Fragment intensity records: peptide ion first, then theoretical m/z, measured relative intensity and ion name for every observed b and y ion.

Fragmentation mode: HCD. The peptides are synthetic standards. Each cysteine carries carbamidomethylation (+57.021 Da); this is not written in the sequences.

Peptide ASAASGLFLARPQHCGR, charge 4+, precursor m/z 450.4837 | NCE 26
159.076;24 = b2
230.114;6 = b3
301.151;1 = b4
365.526;2 = y9^3
377.674;2 = y6^2
392.171;2 = y3
414.549;10 = y10^3
452.244;4 = y11^3
455.725;4 = y7^2
471.251;2 = y12^3
491.243;41 = y8^2
500.261;7 = y13^3
523.940;4 = y14^3
542.272;2 = b16^3
547.619;2 = y15^3
547.785;63 = y9^2
621.320;100 = y10^2
657.289;2 = y5
677.862;14 = y11^2
706.372;33 = y12^2
749.888;51 = y13^2
754.341;4 = y6
785.407;16 = y14^2

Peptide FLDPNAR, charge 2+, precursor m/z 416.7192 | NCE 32
175.119;3 = y1
229.130;4 = y4^2
246.156;2 = y2
261.160;6 = b2
360.199;2 = y3
376.187;2 = b3
457.252;100 = y4
572.279;25 = y5
685.363;10 = y6

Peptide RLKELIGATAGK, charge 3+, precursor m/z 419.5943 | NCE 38
147.113;32 = y1
204.134;72 = y2
264.169;19 = b4^2
270.192;20 = b2
275.171;56 = y3
320.711;14 = b5^2
376.219;34 = y4
398.287;41 = b3
447.256;12 = y5
504.278;80 = y6
527.330;100 = b4
617.362;21 = y7
640.414;42 = b5

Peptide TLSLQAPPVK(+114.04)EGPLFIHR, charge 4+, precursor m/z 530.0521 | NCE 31
175.119;7 = y1
215.139;20 = b2
286.669;3 = y4^2
302.171;3 = b3
312.178;9 = y2
391.737;2 = y6^2
420.248;2 = y7^2
425.262;8 = y3
501.953;21 = y12^3
525.632;1 = y13^3
543.314;3 = b5
568.318;5 = y14^3
572.330;15 = y4
605.838;7 = y9^2
614.351;5 = b6
655.372;2 = y10^2
685.414;3 = y5
703.899;31 = y11^2
752.425;100 = y12^2
782.467;6 = y6
787.944;25 = y13^2
839.489;8 = y7
851.973;3 = y14^2
968.531;6 = y8
1406.790;2 = y11